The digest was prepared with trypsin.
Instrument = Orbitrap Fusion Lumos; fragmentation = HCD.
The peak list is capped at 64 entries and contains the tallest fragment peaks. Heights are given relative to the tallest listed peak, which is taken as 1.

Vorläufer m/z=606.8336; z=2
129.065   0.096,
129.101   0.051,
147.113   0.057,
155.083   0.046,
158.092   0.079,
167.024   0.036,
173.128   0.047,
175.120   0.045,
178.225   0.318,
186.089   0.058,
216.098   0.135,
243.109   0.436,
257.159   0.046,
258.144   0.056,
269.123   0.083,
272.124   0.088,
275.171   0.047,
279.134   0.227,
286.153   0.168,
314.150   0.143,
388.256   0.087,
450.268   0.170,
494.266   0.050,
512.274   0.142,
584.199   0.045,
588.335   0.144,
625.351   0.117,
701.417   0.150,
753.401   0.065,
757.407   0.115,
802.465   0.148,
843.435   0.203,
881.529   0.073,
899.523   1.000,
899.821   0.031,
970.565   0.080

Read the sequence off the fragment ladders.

The precursor is at m/z 606.8336, its charge is 2+, and its neutral mass is 1211.653 Da.

y series read C-terminus first; origin at water plus a proton (19.018):
y1 147.113: +128.095 = K
y2 275.171: +128.058 = Q
y3 388.256: +113.085 = L/I
y5 588.335: +200.079 = a gap that fits A + E, or C + P (order open)
y6 701.417: +113.082 = L/I
y7 802.465: +101.048 = T
y8 899.523: +97.058 = P
y9 970.565: +71.042 = A
What is left from the last y ion to MH+: 242.09 = a gap that fits N + Q (order open)

b series | from N-terminus | start H+ (1.007):
b 129.065: +128.058 = a gap that fits Q, or A + G (order open)
b 243.109: +114.044 = N
b 314.150: +71.041 = A

From these steps alone: <gap 128.058>NAPTL<gap 200.079>LQK. L is written for L/I.

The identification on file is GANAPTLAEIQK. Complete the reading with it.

128.058: GA, 128.059 by calculation
200.079: AE, 200.080 by calculation
The whole peptide comes to 1211.651 Da, against 1211.653 measured.

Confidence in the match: confident
Explained peaks:
- 899.52: y8+
- 243.11: b3+
- 450.27: y8++
- 286.15: a4+
- 701.42: y6+
- 802.47: y7+
- 588.34: y5+
- 314.15: b4+
- 512.27: int. PTLAE
- 129.07: b2+
- 388.26: y3+
- 970.57: y9+
- 158.09: int. AN-CO
- 186.09: int. AN
- 147.11: y1+
- 258.14: y2-NH3+
- 129.10: y1-H2O+
- 275.17: y2+
- 257.16: y2-H2O+